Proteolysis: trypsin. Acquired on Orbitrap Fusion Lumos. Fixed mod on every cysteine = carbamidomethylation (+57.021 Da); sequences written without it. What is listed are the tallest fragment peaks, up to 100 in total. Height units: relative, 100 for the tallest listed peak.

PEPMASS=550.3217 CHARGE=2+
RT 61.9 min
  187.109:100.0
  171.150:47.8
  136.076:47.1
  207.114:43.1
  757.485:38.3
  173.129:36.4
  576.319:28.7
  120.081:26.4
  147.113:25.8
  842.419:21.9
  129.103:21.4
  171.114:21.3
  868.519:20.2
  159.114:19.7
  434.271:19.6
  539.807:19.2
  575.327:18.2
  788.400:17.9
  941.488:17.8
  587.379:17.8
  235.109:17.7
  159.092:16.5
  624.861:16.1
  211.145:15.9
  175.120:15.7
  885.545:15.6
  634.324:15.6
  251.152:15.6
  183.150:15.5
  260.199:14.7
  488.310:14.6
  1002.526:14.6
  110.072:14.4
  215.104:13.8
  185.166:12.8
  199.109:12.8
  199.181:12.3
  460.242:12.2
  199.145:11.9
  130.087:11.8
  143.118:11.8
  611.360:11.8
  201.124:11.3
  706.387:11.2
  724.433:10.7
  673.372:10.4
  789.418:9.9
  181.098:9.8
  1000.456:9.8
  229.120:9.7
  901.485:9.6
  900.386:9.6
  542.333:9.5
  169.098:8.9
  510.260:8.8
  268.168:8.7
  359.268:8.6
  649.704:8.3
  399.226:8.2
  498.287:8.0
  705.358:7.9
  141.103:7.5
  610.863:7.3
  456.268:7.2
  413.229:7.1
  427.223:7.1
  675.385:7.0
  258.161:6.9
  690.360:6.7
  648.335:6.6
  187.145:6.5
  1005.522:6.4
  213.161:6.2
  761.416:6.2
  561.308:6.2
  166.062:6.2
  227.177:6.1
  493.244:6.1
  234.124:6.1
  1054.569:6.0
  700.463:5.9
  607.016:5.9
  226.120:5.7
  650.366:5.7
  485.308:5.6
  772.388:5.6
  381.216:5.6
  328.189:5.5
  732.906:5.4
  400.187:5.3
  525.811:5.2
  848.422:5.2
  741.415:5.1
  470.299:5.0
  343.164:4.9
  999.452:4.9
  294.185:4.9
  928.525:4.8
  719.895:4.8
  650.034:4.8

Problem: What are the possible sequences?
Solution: DVQGIVEVLK 99%

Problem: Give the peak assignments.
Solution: 147.11 -> y1; 260.20 -> y2; 359.27 -> y3; 488.31 -> y4; 587.38 -> y5; 700.46 -> y6; 757.49 -> y7; 885.55 -> y8; 215.10 -> b2; 343.16 -> b3; 400.19 -> b4; 129.10 -> y1-H2O; 130.09 -> y1-NH3; 470.30 -> y4-H2O; 868.52 -> y8-NH3; 434.27 -> y8-H2O++; 187.11 -> a2; 328.19 -> VEV internal; 399.23 -> GIVE internal

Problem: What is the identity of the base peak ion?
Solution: The ion a2 accounts for m/z 187.109: the first 2 residues (DV), charge 1+, minus CO.

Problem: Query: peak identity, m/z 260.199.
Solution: mz=260.199; ion=y2; description=the last 2 residues (LK), charge 1+

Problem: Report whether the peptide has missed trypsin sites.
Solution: Count: 0.

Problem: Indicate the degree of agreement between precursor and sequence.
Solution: Expected m/z 550.3215; deviation +0.3 ppm.